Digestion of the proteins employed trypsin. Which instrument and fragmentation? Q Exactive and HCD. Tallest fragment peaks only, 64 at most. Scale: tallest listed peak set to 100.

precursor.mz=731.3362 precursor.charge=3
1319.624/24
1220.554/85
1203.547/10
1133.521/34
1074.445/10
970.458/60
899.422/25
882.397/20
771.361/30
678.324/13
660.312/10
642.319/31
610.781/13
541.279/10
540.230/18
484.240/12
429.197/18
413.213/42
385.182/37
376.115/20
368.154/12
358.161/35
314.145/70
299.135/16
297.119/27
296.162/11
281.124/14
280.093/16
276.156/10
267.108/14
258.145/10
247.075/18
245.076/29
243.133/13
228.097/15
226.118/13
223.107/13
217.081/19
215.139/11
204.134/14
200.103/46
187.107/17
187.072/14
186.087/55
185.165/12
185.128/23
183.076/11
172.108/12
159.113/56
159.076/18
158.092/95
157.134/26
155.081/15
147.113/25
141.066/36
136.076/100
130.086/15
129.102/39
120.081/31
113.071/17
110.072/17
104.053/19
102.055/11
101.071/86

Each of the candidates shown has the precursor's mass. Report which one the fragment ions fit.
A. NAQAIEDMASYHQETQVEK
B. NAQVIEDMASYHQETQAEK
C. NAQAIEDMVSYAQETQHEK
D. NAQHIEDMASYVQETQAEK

(C)
Looking at matched b and y ions, we get 7 for A, 9 for B, 15 for C and 4 for D.

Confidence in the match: 99%
Peak labels: 101.071 is immonium Q, 102.055 is immonium E, 104.053 is immonium M, 110.072 is immonium H, 129.102 is y1-H2O, 130.086 is y1-NH3, 136.076 is immonium Y, 147.113 is y1, 157.134 is int(AI-CO), 158.092 is a2, 159.113 is int(VS-CO), 172.108 is int(AQ-CO), 185.128 is int(AI), 186.087 is b2, 187.107 is int(VS), 200.103 is int(AQ), 215.139 is int(IE-CO), 217.081 is int(ED-CO), 243.133 is int(IE), 245.076 is int(ED), 247.075 is int(DM), 258.145 is y2-H2O, 267.108 is int(HE), 276.156 is y2, 297.119 is b3-NH3, 314.145 is b3, 358.161 is int(IED), 368.154 is b4-NH3, 376.115 is int(EDM), 385.182 is b4, 413.213 is y3, 429.197 is int(AIED), 610.781 is y10^2, 642.319 is y5, 660.312 is y11^2, 771.361 is y6, 882.397 is y7-NH3, 899.422 is y7, 970.458 is y8, 1133.521 is y9, 1220.554 is y10, 1319.624 is y11